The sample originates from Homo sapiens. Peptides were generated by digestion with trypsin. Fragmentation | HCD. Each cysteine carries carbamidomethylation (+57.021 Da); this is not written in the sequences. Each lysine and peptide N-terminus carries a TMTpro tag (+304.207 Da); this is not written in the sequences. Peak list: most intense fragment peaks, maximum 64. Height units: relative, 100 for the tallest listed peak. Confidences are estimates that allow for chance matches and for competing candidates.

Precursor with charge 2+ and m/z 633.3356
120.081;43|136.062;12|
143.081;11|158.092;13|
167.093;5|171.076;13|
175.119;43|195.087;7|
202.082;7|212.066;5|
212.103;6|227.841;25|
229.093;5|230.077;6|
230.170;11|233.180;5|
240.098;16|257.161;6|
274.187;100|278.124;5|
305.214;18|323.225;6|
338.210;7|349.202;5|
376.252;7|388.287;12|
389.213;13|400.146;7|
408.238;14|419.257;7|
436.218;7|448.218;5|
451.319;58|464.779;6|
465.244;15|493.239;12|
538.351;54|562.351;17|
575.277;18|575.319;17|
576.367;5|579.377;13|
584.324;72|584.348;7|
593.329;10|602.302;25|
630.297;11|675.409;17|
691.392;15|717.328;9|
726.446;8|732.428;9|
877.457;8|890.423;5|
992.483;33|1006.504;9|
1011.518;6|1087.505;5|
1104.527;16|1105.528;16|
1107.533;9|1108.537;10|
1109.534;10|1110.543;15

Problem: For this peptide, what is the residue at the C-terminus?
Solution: Arginine, i.e. R.

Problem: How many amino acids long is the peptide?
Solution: Residues: 9.

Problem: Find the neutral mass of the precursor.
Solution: Mass (neutral) 1264.657 Da, computed as (m/z − 1.00728) × 2.

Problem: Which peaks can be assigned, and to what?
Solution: {"y2+": 274.19, "y1+": 175.12, "b7+": 992.48, "whole tag": 305.21, "y5+": 575.28, "b4+": 691.39, "y3+": 389.21, "y1-NH3+": 158.09, "b6+": 877.46, "b1+": 376.25, "y2-NH3+": 257.16, "b3+": 576.37, "y8+": 890.42}

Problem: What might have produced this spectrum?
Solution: {"ATVDADDVR": "confident, 99%"}

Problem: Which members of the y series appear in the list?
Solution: y1, y2, y3, y5 and y8.

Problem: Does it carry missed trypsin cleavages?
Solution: Zero.

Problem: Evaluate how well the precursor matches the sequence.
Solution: Calculation gives m/z 633.3365, hence an error of -1.4 ppm.

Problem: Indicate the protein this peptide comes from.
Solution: Transcription initiation factor TFIID subunit 9 (TAF9, Q16594), residues 64 to 72.